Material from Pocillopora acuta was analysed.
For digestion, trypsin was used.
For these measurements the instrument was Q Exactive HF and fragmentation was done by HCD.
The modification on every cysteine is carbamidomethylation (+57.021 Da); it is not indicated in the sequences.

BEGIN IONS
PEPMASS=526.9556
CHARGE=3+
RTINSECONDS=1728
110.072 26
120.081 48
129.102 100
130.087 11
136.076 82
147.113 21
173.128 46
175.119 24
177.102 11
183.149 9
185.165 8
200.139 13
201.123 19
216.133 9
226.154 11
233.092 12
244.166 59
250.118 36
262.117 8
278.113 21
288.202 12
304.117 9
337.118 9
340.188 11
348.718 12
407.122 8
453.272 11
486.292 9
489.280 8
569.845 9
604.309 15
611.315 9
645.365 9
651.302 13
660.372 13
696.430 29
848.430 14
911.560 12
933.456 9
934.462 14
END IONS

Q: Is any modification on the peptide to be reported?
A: No reportable modification.

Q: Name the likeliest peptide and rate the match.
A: NYYNISKPIEIPK
Assignment confidence: near certain

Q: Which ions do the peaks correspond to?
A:
m/z 129.102: y1-H2O
m/z 136.076: imm Y
m/z 244.166: y2
m/z 250.118: a2
m/z 696.430: y6
m/z 147.113: y1
m/z 278.113: b2
m/z 348.718: y6²⁺
m/z 911.560: y8
m/z 130.087: y1-NH3
m/z 340.188: internal-PIE
m/z 453.272: internal-PIEI
m/z 226.154: y2-H2O
m/z 486.292: y4
m/z 569.845: y10²⁺

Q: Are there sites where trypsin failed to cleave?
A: Zero missed sites.